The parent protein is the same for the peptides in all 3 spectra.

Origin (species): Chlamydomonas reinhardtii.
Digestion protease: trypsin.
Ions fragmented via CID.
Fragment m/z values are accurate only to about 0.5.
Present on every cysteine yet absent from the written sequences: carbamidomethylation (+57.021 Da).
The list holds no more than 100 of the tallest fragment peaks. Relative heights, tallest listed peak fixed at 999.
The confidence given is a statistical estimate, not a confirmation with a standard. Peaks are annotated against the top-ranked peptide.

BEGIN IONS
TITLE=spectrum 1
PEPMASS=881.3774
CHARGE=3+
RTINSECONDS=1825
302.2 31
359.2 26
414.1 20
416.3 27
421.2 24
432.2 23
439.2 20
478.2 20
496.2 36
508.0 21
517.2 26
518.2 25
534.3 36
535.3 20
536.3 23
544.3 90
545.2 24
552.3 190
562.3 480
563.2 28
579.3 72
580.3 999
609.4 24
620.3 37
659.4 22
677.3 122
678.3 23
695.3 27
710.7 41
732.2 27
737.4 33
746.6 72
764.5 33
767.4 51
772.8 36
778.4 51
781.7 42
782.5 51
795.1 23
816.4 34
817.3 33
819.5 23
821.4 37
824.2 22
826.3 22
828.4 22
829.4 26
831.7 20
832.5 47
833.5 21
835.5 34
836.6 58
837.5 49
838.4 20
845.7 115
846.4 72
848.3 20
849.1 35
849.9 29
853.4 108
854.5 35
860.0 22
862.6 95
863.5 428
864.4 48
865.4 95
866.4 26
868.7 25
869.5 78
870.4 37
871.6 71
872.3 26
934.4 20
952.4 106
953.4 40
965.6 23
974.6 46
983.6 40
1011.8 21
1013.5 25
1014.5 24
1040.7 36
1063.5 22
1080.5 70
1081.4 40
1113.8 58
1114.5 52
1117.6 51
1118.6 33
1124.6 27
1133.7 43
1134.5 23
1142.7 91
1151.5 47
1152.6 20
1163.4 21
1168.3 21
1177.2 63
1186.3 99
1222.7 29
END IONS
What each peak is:
359.2 → y3
416.3 → y4
620.3 → y6
677.3 → y7
778.4 → y8
865.4 → y9
952.4 → y10
1080.5 → y11
1151.5 → y12
1222.7 → y13
732.2 → b7
1163.4 → b11
845.7 → b16++
1142.7 → b23++
1186.3 → b24++
678.3 → y7 isotope
866.4 → y9 isotope
953.4 → y10 isotope
1081.4 → y11 isotope
1152.6 → y12 isotope
Best candidate: GFGM(ox)HDASTQDEQAAQSSTGGFGSPR [confident, 99%]

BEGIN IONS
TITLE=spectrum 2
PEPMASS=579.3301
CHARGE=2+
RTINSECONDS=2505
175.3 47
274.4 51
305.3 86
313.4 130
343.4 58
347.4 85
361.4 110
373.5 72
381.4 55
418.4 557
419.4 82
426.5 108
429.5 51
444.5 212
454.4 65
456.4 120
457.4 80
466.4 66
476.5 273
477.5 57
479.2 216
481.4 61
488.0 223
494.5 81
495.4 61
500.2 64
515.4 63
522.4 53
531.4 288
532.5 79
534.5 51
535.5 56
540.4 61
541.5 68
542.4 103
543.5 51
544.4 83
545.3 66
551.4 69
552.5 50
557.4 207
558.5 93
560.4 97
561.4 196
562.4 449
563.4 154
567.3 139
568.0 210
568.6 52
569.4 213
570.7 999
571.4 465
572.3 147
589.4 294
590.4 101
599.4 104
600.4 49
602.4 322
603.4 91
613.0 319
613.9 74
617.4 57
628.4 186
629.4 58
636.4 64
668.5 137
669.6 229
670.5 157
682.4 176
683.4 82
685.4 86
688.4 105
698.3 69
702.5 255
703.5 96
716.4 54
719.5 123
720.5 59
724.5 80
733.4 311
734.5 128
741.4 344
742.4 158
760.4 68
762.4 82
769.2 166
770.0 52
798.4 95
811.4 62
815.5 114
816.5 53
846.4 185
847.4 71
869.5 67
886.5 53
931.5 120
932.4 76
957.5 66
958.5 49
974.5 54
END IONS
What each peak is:
175.3 → y1
589.4 → y5
702.5 → y6
815.5 → y7
886.5 → y8
957.5 → y9
456.4 → b5
569.4 → b6
682.4 → b7
811.4 → b8
685.4 → y6-NH3
551.4 → b6-H2O
570.7 → p-H2O++
590.4 → y5 isotope
683.4 → b7 isotope
703.5 → y6 isotope
816.5 → y7 isotope
958.5 → y9 isotope
Best candidate: AEAALLLETAR [confident, 99%]

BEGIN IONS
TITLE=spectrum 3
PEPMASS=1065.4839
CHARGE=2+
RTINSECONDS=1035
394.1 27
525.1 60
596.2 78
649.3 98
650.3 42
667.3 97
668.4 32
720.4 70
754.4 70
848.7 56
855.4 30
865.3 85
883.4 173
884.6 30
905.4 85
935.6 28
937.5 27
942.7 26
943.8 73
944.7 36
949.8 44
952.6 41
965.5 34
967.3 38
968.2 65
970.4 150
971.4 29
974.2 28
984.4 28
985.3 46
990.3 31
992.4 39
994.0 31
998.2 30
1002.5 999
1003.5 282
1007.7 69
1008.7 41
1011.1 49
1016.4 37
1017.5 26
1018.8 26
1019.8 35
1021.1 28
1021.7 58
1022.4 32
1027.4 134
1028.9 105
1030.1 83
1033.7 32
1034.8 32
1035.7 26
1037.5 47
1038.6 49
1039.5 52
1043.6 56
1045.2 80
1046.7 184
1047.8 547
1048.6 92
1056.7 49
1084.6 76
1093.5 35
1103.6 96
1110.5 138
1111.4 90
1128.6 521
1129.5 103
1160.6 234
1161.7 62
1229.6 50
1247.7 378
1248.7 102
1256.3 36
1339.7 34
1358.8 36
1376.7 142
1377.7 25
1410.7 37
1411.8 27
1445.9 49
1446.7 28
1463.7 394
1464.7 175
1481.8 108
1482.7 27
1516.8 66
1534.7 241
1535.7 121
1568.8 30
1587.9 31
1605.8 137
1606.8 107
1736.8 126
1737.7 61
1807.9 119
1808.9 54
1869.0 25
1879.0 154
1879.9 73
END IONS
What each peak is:
720.4 → y8
905.4 → y11
1002.5 → y12
1103.6 → y13
1160.6 → y14
1247.7 → y15
1376.7 → y16
1463.7 → y17
1534.7 → y18
1605.8 → y19
1736.8 → y20
1807.9 → y21
1879.0 → y22
394.1 → b4
525.1 → b5
596.2 → b6
667.3 → b7
754.4 → b8
883.4 → b9
970.4 → b10
1027.4 → b11
1128.6 → b12
1339.7 → b15
1410.7 → b16
1481.8 → b17
1568.8 → b18
1869.0 → b22
1229.6 → y15-H2O
1587.9 → y19-H2O
865.3 → b9-H2O
1110.5 → b12-H2O
855.4 → a9
649.3 → b7-H2O or y7
1056.7 → p-H2O++
668.4 → b7 isotope
971.4 → b10 isotope
1003.5 → y12 isotope
1129.5 → b12 isotope
1161.7 → y14 isotope
1248.7 → y15 isotope
1377.7 → y16 isotope
1411.8 → b16 isotope
1464.7 → y17 isotope
1482.7 → b17 isotope
1535.7 → y18 isotope
1606.8 → y19 isotope
1737.7 → y20 isotope
1808.9 → y21 isotope
1879.9 → y22 isotope
Best candidate: HNAAMAASESGTPGGAASGTAASR [confident, 99%]

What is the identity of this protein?
Calponin-homology (CH) domain-containing protein (CHLRE_17g720500v5, A0A2K3CQA4).

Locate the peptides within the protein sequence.
GFGMHDASTQDEQAAQSSTGGFGSPR (423-448), AEAALLLETAR (828-838), HNAAMAASESGTPGGAASGTAASR (929-952).

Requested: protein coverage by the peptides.
Coverage: 61 of 1288 residues, 5%.